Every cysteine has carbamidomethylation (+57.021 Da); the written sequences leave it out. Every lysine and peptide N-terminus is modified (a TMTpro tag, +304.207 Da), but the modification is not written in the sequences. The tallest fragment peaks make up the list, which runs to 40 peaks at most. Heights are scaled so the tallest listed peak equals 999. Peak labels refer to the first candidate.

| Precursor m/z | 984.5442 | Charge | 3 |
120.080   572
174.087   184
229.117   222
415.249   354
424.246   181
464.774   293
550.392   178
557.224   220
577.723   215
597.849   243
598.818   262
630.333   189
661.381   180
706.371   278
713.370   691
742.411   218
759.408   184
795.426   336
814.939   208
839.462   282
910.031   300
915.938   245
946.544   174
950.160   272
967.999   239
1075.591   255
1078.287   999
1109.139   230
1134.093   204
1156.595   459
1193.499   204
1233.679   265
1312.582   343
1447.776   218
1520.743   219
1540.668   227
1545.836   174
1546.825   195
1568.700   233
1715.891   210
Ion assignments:
m/z 550.392: y2 +VK
m/z 661.381: b3 +DLQ
m/z 946.544: b6 +VSV
m/z 1075.591: b7 +E
Best hit: DLQVSVESQQVQQVEVEATVK
ID confidence: 0.60
Also possible: something unlisted (prob. 0.40)
Measured neutral mass: 2950.611 Da

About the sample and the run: organism=Homo sapiens. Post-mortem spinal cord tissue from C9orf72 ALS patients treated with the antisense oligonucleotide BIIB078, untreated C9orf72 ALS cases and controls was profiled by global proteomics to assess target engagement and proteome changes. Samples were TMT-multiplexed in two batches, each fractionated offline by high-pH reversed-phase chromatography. Digestion of the proteins employed trypsin. The fragmentation method was HCD, and the measurements were made on Orbitrap Astral.